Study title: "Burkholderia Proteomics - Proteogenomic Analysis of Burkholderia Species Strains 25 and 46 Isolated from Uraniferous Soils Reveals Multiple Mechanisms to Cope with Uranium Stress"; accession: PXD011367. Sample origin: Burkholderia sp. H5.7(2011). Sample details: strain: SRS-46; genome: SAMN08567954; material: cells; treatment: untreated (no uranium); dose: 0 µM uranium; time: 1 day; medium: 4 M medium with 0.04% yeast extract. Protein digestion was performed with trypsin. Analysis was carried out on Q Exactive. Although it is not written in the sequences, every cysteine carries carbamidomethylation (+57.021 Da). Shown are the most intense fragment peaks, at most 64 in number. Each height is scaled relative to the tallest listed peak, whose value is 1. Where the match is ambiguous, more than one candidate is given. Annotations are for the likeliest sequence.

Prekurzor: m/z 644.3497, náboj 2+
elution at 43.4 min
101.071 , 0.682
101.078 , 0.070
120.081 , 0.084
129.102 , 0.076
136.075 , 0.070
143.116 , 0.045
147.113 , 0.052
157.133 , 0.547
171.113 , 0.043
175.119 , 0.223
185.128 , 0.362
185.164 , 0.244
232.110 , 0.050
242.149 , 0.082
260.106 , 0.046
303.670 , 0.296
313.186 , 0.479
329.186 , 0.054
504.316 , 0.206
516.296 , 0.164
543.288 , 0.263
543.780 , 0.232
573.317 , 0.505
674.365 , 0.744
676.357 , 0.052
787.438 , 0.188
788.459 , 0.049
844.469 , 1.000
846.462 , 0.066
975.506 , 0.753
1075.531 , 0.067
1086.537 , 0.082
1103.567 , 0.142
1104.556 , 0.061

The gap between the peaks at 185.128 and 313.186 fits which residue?
Observed 128.058, residue mass 128.059, matched to glutamine (Q).

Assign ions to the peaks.
175.119 = y1 +R, 516.296 = y4 +PML, 573.317 = y5 +G, 674.365 = y6 +T, 787.438 = y7 +L, 844.469 = y8 +G, 975.506 = y9 +M, 1103.567 = y10 +Q, 185.128 = b2 +AL, 313.186 = b3 +Q, 1086.537 = y10-NH3, 543.288 = y10-H2O²⁺, 543.780 = y10-NH3²⁺, 157.133 = a2, 143.116 = int. GL-CO, 171.113 = int. GL, 232.110 = int. QM-CO, 242.149 = int. LQ, 260.106 = int. QM, 101.071 = Imm-Q

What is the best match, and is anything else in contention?
1. ALQMGLTGPMLR 99%